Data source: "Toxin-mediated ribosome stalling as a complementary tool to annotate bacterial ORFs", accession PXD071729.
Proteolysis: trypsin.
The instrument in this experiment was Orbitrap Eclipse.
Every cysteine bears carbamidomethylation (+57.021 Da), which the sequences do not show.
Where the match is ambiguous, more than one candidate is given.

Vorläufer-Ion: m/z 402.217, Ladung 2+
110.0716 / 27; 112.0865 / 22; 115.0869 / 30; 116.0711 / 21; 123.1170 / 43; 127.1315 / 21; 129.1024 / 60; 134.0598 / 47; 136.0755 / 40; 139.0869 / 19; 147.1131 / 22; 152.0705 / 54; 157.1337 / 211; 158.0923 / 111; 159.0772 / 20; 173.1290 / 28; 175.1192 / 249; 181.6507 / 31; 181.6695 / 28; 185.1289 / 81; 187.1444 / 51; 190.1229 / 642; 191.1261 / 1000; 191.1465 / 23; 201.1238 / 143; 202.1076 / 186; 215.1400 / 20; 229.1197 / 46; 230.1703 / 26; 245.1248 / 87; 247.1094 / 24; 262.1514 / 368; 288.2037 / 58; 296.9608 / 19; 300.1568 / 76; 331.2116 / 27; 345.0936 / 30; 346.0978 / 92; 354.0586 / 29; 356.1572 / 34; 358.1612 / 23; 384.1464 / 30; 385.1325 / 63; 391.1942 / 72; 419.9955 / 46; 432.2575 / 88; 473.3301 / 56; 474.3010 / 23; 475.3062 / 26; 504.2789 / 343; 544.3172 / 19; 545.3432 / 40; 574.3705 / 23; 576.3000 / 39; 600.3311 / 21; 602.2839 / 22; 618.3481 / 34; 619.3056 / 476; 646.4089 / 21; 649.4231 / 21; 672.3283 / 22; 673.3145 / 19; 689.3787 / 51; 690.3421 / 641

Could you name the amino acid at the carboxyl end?
Arginine (R).

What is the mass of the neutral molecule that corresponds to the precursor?
Computed: 802.419 Da. Method: (m/z − 1.00728) × 2.

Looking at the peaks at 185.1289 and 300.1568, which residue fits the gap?
Gap 115.0279: aspartate (D), residue mass 115.0269.

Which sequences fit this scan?
1) IADLESR | secure

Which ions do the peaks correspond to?
y1 (175.1192) | y2 (262.1514) | y3 (391.1942) | y4 (504.2789) | y5 (619.3056) | y6 (690.3421) | b2 (185.1289) | b3 (300.1568) | y1-NH3 (158.0923) | y2-NH3 (245.1248) | y5-NH3 (602.2839) | y6-H2O (672.3283) | y6-NH3 (673.3145) | a2 (157.1337) | DL-CO internal (201.1238) | DL internal (229.1197) | DLE internal (358.1612) | immonium R-NH3 (112.0865)

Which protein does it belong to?
Large ribosomal subunit protein uL10 (rplJ, P9WHE7), residues 123 to 129.

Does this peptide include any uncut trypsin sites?
None.

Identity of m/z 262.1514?
m/z 262.1514: y2, the last 2 residues (SR), charge 1+.